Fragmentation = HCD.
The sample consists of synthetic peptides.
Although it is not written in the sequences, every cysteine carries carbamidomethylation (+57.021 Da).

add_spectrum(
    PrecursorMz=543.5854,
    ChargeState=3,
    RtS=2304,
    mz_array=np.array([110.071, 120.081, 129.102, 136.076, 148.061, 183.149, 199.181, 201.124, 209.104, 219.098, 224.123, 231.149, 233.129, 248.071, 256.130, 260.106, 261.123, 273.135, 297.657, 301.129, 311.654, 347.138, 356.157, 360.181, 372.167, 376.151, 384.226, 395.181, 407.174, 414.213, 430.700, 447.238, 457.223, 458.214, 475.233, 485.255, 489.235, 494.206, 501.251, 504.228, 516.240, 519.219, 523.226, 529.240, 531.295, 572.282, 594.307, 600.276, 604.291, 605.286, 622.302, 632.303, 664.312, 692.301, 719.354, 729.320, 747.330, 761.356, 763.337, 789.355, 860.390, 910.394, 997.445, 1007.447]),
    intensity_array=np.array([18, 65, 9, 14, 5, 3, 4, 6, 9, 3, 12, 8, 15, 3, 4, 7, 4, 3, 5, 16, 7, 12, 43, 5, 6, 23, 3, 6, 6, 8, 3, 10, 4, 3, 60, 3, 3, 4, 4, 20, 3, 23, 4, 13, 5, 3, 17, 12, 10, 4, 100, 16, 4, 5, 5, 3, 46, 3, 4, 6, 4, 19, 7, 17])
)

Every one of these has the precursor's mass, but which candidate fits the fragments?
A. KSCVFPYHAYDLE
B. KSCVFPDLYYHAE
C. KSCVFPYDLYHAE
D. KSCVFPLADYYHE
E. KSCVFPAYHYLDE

Answer: C

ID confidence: 99%
Ion assignments:
m/z 148.061: y1
m/z 219.098: y2
m/z 356.157: y3
m/z 519.219: y4
m/z 632.303: y5
m/z 747.330: y6
m/z 910.394: y7
m/z 1007.447: y8
m/z 504.228: y8(2+)
m/z 475.233: b4
m/z 622.302: b5
m/z 311.654: b5(2+)
m/z 719.354: b6
m/z 360.181: b6(2+)
m/z 997.445: b8
m/z 729.320: y6-18
m/z 457.223: b4-18
m/z 604.291: b5-18
m/z 447.238: a4
m/z 594.307: a5
m/z 209.104: internal HA
m/z 233.129: internal PY-28
m/z 248.071: internal SC
m/z 260.106: internal CV
m/z 261.123: internal PY
m/z 273.135: internal YH-28
m/z 301.129: internal YH
m/z 347.138: internal SCV
m/z 372.167: internal YHA
m/z 376.151: internal PYD
m/z 407.174: internal CVF
m/z 414.213: internal LYH
m/z 489.235: internal PYDL
m/z 494.206: internal SCVF
m/z 529.240: internal DLYH
m/z 789.355: internal PYDLYH
m/z 110.071: imm H
m/z 120.081: imm F
m/z 136.076: imm Y